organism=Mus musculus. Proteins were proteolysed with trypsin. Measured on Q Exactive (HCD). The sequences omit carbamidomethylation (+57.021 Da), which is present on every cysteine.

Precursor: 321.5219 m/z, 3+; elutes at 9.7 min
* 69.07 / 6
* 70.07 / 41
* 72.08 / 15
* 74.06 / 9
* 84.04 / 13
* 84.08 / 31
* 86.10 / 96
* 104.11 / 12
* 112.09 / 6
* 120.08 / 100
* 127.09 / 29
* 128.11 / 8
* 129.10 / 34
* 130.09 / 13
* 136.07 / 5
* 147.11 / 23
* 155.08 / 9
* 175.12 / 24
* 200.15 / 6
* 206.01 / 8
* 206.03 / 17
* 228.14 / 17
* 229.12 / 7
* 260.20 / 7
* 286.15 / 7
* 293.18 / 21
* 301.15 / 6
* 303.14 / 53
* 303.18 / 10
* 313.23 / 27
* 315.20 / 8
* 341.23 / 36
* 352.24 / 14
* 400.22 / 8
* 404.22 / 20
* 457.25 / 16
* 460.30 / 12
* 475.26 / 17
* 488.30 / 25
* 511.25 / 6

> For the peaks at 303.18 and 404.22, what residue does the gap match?
Delta = 101.04; match: threonine (T) (residue mass 101.05).

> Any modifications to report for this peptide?
None to report.

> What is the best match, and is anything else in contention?
RAIFATQR
Probability correct: 99%

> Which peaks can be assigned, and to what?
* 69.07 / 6 unassigned
* 70.07 / 41 unassigned
* 72.08 / 15 unassigned
* 74.06 / 9 immonium T
* 84.04 / 13 immonium Q-NH3
* 84.08 / 31 unassigned
* 86.10 / 96 immonium L/I
* 104.11 / 12 unassigned
* 112.09 / 6 immonium R-NH3
* 120.08 / 100 immonium F
* 127.09 / 29 unassigned
* 128.11 / 8 unassigned
* 129.10 / 34 unassigned
* 130.09 / 13 unassigned
* 136.07 / 5 unassigned
* 147.11 / 23 unassigned
* 155.08 / 9 unassigned
* 175.12 / 24 y1
* 200.15 / 6 a2
* 206.01 / 8 unassigned
* 206.03 / 17 unassigned
* 228.14 / 17 b2
* 229.12 / 7 unassigned
* 260.20 / 7 unassigned
* 286.15 / 7 y2-NH3
* 293.18 / 21 unassigned
* 301.15 / 6 int ATQ
* 303.14 / 53 unassigned
* 303.18 / 10 y2
* 313.23 / 27 a3
* 315.20 / 8 unassigned
* 341.23 / 36 b3
* 352.24 / 14 unassigned
* 400.22 / 8 unassigned
* 404.22 / 20 y3
* 457.25 / 16 y4-H2O
* 460.30 / 12 unassigned
* 475.26 / 17 y4
* 488.30 / 25 unassigned
* 511.25 / 6 unassigned

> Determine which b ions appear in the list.
b2 and b3.

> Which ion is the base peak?
m/z 120.08, ion immonium F, the immonium ion of phenylalanine.

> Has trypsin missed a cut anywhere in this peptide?
The missed-cleavage count is 1, with no cut after R1.

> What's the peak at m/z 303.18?
m/z 303.18 represents y2, namely the last 2 residues (QR), charge 1+.